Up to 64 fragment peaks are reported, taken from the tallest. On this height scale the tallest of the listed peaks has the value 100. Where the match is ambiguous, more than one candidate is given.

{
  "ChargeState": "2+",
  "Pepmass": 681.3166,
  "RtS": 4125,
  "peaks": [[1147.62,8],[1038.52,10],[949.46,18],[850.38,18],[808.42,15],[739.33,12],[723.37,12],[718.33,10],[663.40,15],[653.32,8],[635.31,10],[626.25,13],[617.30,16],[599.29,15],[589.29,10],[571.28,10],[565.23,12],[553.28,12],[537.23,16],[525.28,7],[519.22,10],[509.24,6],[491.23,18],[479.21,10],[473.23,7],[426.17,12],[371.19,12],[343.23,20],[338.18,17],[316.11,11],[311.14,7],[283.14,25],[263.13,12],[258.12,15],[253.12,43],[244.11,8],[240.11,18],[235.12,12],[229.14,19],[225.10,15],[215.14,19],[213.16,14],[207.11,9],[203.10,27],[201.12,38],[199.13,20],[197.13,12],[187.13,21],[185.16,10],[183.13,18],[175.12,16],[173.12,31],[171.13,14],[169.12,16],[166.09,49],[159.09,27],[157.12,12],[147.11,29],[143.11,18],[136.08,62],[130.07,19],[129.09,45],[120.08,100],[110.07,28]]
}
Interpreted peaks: 120.08 immonium F, 136.08 immonium Y, 166.09 y1, 253.12 y2, 283.14 a2, 311.14 b2, 316.11 DAE internal, 426.17 b3, 626.25 b5, 739.33 b6
Suggested sequence: FYDAELEQLSF 85% or other 15%
Elemental formula: C64H88N12O21 | Precursor error: -0.0 ppm | Backbone bonds with an ion: 6 of 10 | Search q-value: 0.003 | Precursor neutral mass: 1360.619 Da | Peptide ends: one end was not made by the enzyme | Residues whose order the peaks leave open: F1-Y2, A4-E5, E7-L9

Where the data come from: The enzyme used for digestion was trypsin.